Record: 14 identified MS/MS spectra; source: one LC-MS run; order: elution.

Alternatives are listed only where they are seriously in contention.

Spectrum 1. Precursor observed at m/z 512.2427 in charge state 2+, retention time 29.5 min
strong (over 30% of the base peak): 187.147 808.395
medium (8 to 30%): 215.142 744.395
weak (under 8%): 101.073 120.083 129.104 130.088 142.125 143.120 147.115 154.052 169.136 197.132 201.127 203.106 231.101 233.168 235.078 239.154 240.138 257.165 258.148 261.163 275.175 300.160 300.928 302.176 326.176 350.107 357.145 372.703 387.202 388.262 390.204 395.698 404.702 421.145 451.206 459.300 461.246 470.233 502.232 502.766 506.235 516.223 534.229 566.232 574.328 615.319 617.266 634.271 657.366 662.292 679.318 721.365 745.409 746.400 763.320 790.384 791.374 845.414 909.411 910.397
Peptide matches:
- IFEDENEK: high, 90%
Backbone bonds with an ion: 5 of 7; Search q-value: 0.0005; Source protein: D-aminoacyl-tRNA deacylase (dtd, A0AAW8RCF1); Residues whose order the peaks leave open: D4-E5, N6-E7
Identified fragments: imm F = 120.08; y1-H2O = 129.10; y1-NH3 = 130.09; y1 = 147.12; a2 = 233.17; y2-H2O = 258.15; b2 = 261.16; b3 = 390.20; b5 = 634.27; y6 = 763.32; y7 = 910.40
Likely co-fragmented peptide: TLSM[Oxidation]DAIQK/2 at m/z 511.77, with b2 = 215.14; y2 = 275.18; b3 = 302.18; y3 = 388.26; y4 = 459.30; y5 = 574.33; y6 = 721.37; y7 = 808.40

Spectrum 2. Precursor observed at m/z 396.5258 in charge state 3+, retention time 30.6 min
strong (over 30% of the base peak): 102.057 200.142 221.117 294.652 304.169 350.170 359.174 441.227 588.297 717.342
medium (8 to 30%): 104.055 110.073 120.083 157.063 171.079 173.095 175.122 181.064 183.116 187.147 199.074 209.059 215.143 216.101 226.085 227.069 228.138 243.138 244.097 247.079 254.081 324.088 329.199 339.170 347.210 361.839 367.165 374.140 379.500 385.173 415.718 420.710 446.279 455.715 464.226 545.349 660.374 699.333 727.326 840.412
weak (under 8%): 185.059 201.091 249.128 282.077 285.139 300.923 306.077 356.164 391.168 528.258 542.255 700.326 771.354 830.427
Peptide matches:
- NENIEFHER: very high, 99%
Backbone bonds with an ion: 7 of 8; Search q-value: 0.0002; Source protein: NrdH-redoxin (CKN69_03925, A0A2R7ZU28); Residues whose order the peaks leave open: N1-E2
Identified fragments: imm E = 102.06; imm H = 110.07; imm F = 120.08; y1 = 175.12; int NI-CO = 200.14; int IE-CO = 215.14; a2 = 216.10; y3(2+) = 221.12; b2-H2O = 226.09; b2-NH3 = 227.07; int NI = 228.14; int IE = 243.14; b2 = 244.10; int FH = 285.14; y4(2+) = 294.65; y2 = 304.17; y5-H2O(2+) = 350.17; y5(2+) = 359.17; y6(2+) = 415.72; y3 = 441.23; y7-NH3(2+) = 464.23; y8-H2O(2+) = 528.26; y4 = 588.30; y5-H2O = 699.33; y5 = 717.34; y6 = 830.43

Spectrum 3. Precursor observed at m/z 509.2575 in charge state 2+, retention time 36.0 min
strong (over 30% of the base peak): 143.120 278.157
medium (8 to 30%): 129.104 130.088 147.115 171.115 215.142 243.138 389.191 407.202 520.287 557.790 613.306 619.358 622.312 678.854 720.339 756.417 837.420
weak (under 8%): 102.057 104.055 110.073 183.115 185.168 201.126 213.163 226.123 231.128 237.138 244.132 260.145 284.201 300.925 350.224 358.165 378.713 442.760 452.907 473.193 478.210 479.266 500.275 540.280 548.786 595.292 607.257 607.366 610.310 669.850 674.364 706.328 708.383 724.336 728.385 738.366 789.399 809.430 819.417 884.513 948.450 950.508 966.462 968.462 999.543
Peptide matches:
- EVDGPLMEK: high, 90%
Backbone bonds with an ion: 4 of 8; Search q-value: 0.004; Residues whose order the peaks leave open: E1-D3, G4-P5, M7-E8
Identified fragments: a1 = 102.06; imm M = 104.06; y1-NH3 = 130.09; y1 = 147.12; a2 = 201.13; y3-H2O = 389.19; y3 = 407.20; y4 = 520.29; y6 = 674.36; b7-H2O = 724.34

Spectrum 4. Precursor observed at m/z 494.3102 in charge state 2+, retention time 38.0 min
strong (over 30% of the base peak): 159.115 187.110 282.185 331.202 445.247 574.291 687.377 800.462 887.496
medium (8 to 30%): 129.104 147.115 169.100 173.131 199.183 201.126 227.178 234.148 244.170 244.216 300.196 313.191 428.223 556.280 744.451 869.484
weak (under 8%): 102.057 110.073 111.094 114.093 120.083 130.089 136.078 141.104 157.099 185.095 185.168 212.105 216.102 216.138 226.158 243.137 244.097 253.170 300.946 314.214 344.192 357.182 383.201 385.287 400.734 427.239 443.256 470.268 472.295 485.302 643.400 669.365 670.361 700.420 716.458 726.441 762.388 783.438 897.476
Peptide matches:
- IRIPYTPK: high, 90%
Backbone bonds with an ion: 3 of 7; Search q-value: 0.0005; Residues whose order the peaks leave open: I1-Y5
Identified fragments: y1-NH3 = 130.09; imm Y = 136.08; y1 = 147.12; y2 = 244.17; b2-NH3 = 253.17; b5-H2O(2+) = 313.19; precursor-H2O(2+) = 485.30; b5 = 643.40; b6-H2O = 726.44; b6 = 744.45

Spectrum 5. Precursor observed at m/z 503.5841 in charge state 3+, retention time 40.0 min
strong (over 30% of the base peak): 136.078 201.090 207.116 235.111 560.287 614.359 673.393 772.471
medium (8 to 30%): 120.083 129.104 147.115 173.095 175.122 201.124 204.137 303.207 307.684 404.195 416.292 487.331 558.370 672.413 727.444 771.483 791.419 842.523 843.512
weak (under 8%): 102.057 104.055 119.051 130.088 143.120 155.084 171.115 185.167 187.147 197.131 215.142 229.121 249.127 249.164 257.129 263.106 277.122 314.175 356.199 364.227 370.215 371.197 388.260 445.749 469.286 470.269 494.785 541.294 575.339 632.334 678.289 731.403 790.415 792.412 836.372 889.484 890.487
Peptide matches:
- MKNFDEALGVNDR: high, 90%
Backbone bonds with an ion: 4 of 12; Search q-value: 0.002; Source protein: Bifunctional protein GlmU (glmU, A0AAW8R9D3); Residues whose order the peaks leave open: M1-A7, G9-V10, N11-D12
Identified fragments: imm M = 104.06; imm F = 120.08; y1 = 175.12; y3 = 404.20; y5 = 560.29; b7 = 836.37

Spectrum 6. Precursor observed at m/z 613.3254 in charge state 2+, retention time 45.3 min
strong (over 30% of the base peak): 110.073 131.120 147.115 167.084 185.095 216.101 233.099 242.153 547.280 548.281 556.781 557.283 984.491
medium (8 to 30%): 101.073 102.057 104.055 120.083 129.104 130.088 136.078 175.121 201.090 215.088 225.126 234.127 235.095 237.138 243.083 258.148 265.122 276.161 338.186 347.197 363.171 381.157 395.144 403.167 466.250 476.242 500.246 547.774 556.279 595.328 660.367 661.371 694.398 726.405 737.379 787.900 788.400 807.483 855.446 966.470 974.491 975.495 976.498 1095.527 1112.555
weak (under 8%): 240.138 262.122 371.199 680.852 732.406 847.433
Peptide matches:
- LQEEIFQYR: very high, 99%
Backbone bonds with an ion: 7 of 8; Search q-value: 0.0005; Residues whose order the peaks leave open: I5-F6
Identified fragments: imm Q = 101.07; imm E = 102.06; imm F = 120.08; imm Y = 136.08; y1 = 175.12; b2-NH3 = 225.13; b2 = 242.15; y2 = 338.19; b3 = 371.20; y3 = 466.25; b4 = 500.25; y8-H2O(2+) = 547.77; y8(2+) = 556.78; y8(2+)+i = 557.28; y5 = 726.41; y6 = 855.45; y7 = 984.49; y8-NH3 = 1095.53; y8 = 1112.56

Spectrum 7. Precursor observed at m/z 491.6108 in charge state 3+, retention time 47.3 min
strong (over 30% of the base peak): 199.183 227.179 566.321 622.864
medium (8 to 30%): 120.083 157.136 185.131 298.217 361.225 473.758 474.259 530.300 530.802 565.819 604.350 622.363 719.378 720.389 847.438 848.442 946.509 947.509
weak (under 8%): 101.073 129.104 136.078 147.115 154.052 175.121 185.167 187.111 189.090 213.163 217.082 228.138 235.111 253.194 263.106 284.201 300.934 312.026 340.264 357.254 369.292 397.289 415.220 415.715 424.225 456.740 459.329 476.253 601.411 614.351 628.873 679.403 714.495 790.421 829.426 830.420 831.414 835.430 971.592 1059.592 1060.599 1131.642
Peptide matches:
- SEADVEQIAAALKK: high, 90%
Backbone bonds with an ion: 6 of 13; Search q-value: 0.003; Source protein: FadR family transcriptional regulator (CKN69_03040, A0A2R8A4G6); Residues whose order the peaks leave open: S1-E2, A3-V5, E6-Q7, A11-K13
Identified fragments: imm Q = 101.07; y1-H2O = 129.10; y1 = 147.12; a2 = 189.09; b2 = 217.08; y4 = 459.33; y6 = 601.41; y12(2+) = 628.87; y7 = 714.50; y9 = 971.59
Likely co-fragmented peptide: LILAIVQDKDSVR/3 at m/z 490.63, with y1 = 175.12; b2 = 227.18; b3 = 340.26; y3 = 361.23; y4 = 476.25; y5 = 604.35; y6 = 719.38; y7 = 847.44; y8 = 946.51; y9 = 1059.59

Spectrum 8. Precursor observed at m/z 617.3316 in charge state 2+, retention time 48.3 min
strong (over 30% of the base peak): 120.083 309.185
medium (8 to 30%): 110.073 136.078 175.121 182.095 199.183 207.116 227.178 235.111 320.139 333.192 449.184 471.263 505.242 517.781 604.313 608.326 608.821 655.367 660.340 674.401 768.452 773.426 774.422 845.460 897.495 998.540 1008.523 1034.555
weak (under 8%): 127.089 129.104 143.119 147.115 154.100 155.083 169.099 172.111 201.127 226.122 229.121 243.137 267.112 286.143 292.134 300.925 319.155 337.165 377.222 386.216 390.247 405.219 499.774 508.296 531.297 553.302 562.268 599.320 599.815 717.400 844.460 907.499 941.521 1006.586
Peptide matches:
- QAHELFSVFR: very high, 99%
Backbone bonds with an ion: 7 of 9; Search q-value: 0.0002; Source protein: Na+/H+ antiporter (CKN69_12475, A0A2R8A1H5); Residues whose order the peaks leave open: S7-F9
Identified fragments: imm H = 110.07; imm F = 120.08; a2 = 172.11; y1 = 175.12; b2-H2O = 182.10; b3-H2O = 319.16; b3-NH3 = 320.14; b3 = 337.17; b4-NH3 = 449.18; y4 = 508.30; y8(2+) = 517.78; y9(2+) = 553.30; b5-NH3 = 562.27; precursor-H2O(2+) = 608.33; precursor-NH3(2+) = 608.82; y5 = 655.37; y6 = 768.45; y7 = 897.50; y8 = 1034.56
Likely co-fragmented peptide: LLYAGIVGDTGR/2 at m/z 617.85, with b2 = 227.18; y3 = 333.19; b3 = 390.25; y5 = 505.24; y6 = 604.31; y7 = 717.40; y8 = 774.42; y9 = 845.46; y10 = 1008.52

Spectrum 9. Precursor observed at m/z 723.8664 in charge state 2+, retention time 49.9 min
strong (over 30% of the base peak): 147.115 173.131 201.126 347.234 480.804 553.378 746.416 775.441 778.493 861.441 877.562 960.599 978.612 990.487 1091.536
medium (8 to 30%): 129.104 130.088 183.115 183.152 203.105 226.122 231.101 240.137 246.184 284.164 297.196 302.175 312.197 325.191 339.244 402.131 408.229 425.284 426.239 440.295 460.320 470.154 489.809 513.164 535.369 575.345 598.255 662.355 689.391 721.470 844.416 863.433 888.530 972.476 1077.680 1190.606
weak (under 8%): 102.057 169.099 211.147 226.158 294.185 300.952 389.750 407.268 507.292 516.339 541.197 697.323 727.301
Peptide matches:
- EENDAILSDLATR: high, 90%
Backbone bonds with an ion: 3 of 12; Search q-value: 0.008; Residues whose order the peaks leave open: E1-A5, S8-R13
Identified fragments: a1 = 102.06; a2 = 231.10; b4-H2O = 470.15; b5-H2O = 541.20; y6 = 662.36; y7 = 775.44; y8 = 888.53

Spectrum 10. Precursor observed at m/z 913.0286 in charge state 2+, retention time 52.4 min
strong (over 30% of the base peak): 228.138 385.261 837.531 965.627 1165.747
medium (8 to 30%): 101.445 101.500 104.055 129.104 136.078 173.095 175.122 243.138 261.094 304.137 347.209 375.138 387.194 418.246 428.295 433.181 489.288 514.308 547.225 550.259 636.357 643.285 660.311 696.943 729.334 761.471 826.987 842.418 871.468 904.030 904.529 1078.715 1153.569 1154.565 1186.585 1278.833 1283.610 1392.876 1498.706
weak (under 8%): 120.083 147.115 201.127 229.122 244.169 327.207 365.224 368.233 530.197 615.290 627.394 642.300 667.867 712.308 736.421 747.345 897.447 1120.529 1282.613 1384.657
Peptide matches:
- TAMENLSIKPIIEPIR: very high, 99%
Backbone bonds with an ion: 12 of 15; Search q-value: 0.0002; Source protein: Peptidase T (pepT, A0A2R8A0R2); Residues whose order the peaks leave open: T1-A2, P10-I11, P14-I15
Identified fragments: imm M = 104.06; b2 = 173.10; y1 = 175.12; int LS = 201.13; int IE = 243.14; int ME = 261.09; b3 = 304.14; y3-NH3 = 368.23; int MEN = 375.14; y3 = 385.26; b4 = 433.18; y4 = 514.31; b5-NH3 = 530.20; b5 = 547.23; y5 = 627.39; b6-H2O = 642.30; b6-NH3 = 643.29; b6 = 660.31; y12(2+) = 696.94; b7-H2O = 729.33; b7 = 747.35; y13(2+) = 761.47; y14(2+) = 826.99; y7 = 837.53; b8-H2O = 842.42; precursor-H2O(2+) = 904.03; precursor-H2O(2+)+i = 904.53; y8 = 965.63; y9 = 1078.72; y10 = 1165.75; y11 = 1278.83; y12 = 1392.88
Likely co-fragmented peptide: INVNTEC[Carbamidomethyl]QEVFAAATR/2 at m/z 911.95, with b2 = 228.14; b3 = 327.21; y3 = 347.21; y4 = 418.25; y5 = 489.29; y6 = 636.36

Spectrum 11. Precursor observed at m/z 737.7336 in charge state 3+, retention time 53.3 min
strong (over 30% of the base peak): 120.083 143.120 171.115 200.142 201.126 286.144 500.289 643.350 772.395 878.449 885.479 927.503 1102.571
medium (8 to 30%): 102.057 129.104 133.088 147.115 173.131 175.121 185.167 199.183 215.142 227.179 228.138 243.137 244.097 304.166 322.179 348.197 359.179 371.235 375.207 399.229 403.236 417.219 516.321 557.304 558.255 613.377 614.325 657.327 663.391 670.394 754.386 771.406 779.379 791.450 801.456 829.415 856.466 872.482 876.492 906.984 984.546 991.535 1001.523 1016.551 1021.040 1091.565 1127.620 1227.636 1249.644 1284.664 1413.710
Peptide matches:
- GLDISAIKEGNEVIEPLEER: very high, 99%
Backbone bonds with an ion: 14 of 19; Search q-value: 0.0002; Source protein: DNA-directed RNA polymerase subunit beta' (rpoC, A0A2R7ZTM7); Residues whose order the peaks leave open: G1-L2, S5-A6, N11-E12, P16-E18
Identified fragments: imm E = 102.06; a2 = 143.12; b2 = 171.12; y1 = 175.12; int IE-CO = 215.14; int IE = 243.14; int NE = 244.10; b3 = 286.14; y2 = 304.17; y5(2+) = 322.18; a4 = 371.24; b4 = 399.23; b6 = 557.30; b12(2+) = 614.33; y5 = 643.35; y6-H2O = 754.39; y13(2+) = 771.41; y6 = 772.40; y7 = 885.48; y16(2+) = 906.98; b10 = 984.55; y18(2+) = 1021.04; b12 = 1227.64; y11 = 1284.66; y12 = 1413.71
Likely co-fragmented peptide: SIFSIAGEITTHAK/2 at m/z 737.91, with y1 = 147.12; b2 = 201.13; b3 = 348.20; y6 = 670.39; y8 = 856.47; y9 = 927.50; y11 = 1127.62

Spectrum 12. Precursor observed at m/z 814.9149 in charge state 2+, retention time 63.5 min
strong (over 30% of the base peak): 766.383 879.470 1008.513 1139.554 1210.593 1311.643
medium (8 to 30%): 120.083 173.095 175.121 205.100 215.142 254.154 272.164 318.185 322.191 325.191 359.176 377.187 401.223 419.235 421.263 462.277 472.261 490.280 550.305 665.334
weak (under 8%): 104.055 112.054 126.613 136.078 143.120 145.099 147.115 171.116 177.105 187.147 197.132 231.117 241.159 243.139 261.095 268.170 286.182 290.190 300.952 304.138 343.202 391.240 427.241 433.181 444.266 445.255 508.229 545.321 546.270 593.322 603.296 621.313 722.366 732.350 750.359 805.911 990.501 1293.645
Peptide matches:
- FGITAMEITDEVFR: very high, 99%
Backbone bonds with an ion: 12 of 13; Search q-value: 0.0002; Source protein: Ornithine carbamoyltransferase (argF, A0AAW8R9Z6); Residues whose order the peaks leave open: F1-G2
Identified fragments: imm M = 104.06; imm F = 120.08; int GI-CO = 143.12; int TA-CO = 145.10; int GI = 171.12; int TA = 173.10; y1 = 175.12; a2 = 177.11; int IT-CO = 187.15; int IT-H2O = 197.13; b2 = 205.10; int IT = 215.14; int EI = 243.14; int GIT-H2O = 254.15; int ME = 261.10; int ITA-H2O = 268.17; int GIT = 272.16; int ITA = 286.18; a3 = 290.19; int TAM = 304.14; b3 = 318.19; y2 = 322.19; int GITA = 343.20; a4 = 391.24; b4-H2O = 401.22; b4 = 419.24; y3 = 421.26; int TAME = 433.18; b5-H2O = 472.26; y4 = 550.31; a6 = 593.32; b6 = 621.31; y5 = 665.33; a7 = 722.37; b7-H2O = 732.35; b7 = 750.36; y6 = 766.38; precursor-H2O(2+) = 805.91; y7 = 879.47; y8-H2O = 990.50; y8 = 1008.51; y9 = 1139.55; y10 = 1210.59; y11 = 1311.64

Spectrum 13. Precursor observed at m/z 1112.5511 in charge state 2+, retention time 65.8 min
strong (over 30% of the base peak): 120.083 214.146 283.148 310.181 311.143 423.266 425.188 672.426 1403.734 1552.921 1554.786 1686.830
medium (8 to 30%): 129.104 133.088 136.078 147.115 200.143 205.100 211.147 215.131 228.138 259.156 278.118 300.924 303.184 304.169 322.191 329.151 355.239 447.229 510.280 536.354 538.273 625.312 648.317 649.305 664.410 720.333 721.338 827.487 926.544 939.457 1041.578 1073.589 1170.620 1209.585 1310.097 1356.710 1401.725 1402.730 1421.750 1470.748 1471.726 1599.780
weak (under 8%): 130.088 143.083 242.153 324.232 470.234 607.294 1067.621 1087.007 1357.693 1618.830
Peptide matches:
- FYNISENWEDVYQILYK: very high, 99%
Backbone bonds with an ion: 14 of 16; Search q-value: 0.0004; Source protein: Z1 domain-containing protein (MX635_10170, A0AAW8RBB1); Residues whose order the peaks leave open: F1-Y2, V11-Y12
Identified fragments: imm F = 120.08; y1-H2O = 129.10; y1-NH3 = 130.09; imm Y = 136.08; y1 = 147.12; int NI-CO = 200.14; int NI = 228.14; int QI = 242.15; int YN = 278.12; a2 = 283.15; y2 = 310.18; b2 = 311.14; int QIL = 355.24; y3 = 423.27; b3 = 425.19; a4 = 510.28; y4 = 536.35; b4 = 538.27; b5-H2O = 607.29; b5 = 625.31; y5 = 664.41; y7 = 926.54; y8 = 1041.58; y9 = 1170.62; y10 = 1356.71; y11 = 1470.75; y12 = 1599.78; y13 = 1686.83

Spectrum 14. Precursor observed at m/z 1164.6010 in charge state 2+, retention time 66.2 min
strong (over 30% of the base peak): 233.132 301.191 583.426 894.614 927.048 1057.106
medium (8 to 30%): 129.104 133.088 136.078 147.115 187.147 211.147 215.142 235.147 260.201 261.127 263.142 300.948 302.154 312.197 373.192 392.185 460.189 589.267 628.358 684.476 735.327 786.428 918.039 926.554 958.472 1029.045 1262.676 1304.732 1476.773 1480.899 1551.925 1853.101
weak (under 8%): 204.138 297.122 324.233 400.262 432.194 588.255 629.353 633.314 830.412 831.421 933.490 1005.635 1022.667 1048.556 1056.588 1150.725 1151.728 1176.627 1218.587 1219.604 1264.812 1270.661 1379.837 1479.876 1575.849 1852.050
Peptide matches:
- EQGYQFVTISELFGTPMVPGK: high, 90%
Backbone bonds with an ion: 10 of 20; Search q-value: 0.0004; Source protein: NodB homology domain-containing protein (CKN69_08305, A0A5F0MEI6); Residues whose order the peaks leave open: E1-F6, T8-I9, S10-L12, G14-T15, P16-M17
Identified fragments: y1-H2O = 129.10; imm Y = 136.08; y1 = 147.12; y2 = 204.14; b3-H2O = 297.12; y3 = 301.19; y4 = 400.26; b4-H2O = 460.19; b5-H2O = 588.26; y6 = 628.36; b6-H2O = 735.33; y8 = 786.43; y9 = 933.49; y12 = 1262.68; y14 = 1476.77; y15 = 1575.85

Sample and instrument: Experimental condition: material: bacterial cells; medium: meat simulation medium; time: exponential growth phase. Proteolysis was carried out with trypsin. The spectra come from Q Exactive HF-X, and fragmentation was by HCD.